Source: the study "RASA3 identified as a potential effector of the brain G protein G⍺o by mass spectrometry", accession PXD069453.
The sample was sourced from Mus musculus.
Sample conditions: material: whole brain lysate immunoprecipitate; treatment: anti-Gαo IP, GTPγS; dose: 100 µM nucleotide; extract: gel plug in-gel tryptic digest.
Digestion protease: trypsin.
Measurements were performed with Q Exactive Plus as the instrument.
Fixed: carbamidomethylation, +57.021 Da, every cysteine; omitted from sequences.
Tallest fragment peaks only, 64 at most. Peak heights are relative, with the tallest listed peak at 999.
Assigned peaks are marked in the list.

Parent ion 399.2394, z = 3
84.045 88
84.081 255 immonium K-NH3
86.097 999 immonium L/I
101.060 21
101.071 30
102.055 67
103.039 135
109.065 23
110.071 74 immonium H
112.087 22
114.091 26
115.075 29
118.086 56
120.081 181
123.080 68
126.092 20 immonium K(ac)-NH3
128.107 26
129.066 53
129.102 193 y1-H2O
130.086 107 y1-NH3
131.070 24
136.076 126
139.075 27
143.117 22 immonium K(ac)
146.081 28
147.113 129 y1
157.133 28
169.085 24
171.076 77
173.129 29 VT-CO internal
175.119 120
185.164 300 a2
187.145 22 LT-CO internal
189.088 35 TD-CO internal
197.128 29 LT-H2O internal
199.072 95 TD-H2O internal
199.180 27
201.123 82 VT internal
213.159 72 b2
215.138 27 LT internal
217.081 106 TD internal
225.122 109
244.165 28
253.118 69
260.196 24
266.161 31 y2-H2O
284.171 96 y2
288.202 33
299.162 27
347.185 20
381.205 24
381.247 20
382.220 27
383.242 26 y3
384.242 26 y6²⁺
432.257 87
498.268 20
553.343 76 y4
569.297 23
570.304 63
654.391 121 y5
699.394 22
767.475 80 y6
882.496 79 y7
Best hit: LVTDLTK(+42.01)VHK
How sure: 0.90
Modifications: acetylation on K7
Explained intensity: 62%
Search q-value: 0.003
Source protein: Albumin (ALB, P02769)
Precursor neutral mass: 1194.696 Da